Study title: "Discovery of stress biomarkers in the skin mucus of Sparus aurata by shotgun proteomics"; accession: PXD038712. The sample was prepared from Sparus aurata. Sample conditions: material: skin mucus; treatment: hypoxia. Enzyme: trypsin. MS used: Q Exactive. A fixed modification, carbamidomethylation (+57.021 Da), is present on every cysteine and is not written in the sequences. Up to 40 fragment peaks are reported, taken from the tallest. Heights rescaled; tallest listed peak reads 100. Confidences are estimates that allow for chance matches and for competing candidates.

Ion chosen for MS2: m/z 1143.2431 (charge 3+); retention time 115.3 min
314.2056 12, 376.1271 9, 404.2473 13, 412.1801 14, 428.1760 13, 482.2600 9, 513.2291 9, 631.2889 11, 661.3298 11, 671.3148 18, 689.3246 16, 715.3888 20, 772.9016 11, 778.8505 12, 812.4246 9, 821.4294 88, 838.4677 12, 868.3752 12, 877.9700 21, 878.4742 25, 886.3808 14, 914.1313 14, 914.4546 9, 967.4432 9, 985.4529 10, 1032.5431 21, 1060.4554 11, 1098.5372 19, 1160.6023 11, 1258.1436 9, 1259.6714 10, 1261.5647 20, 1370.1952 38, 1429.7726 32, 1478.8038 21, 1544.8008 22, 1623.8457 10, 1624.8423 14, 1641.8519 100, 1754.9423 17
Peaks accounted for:
ion	m/z
y4	404.2473
y8	838.4677
y10	1032.5431
y11	1160.6023
y12	1259.6714
y14	1429.7726
y14²⁺	715.3888
y15	1544.8008
y15²⁺	772.9016
y16	1641.8519
y16²⁺	821.4294
y17	1754.9423
y17²⁺	877.9700
y27²⁺	1370.1952
b3	314.2056
b7	689.3246
y16-H2O	1623.8457
y16-H2O²⁺	812.4246
b7-H2O	671.3148
a7	661.3298
int. GCGT	376.1271
int. PQGE	412.1801
int. PN(deam)GLV	482.2600
int. PQGET	513.2291
y17²⁺ M+1	878.4742
y16-H2O M+1	1624.8423
Candidates, best first:
1. SLIGCGTPQGETSANTVLPN(deam)GLVQGHAYTVTGVK, fairly high, 90%
Modifications: deamidation on N20; Molecular formula: C147H239N41O51S; Theoretical neutral mass: 3426.7089 Da; Share of listed intensity explained: 76%; Cleavages seen: 11 of 33; Stretches of unproven order: S1-I3, G4-T7, P8-V17, G21-L22, G25-H26, A27-V30, T31-K34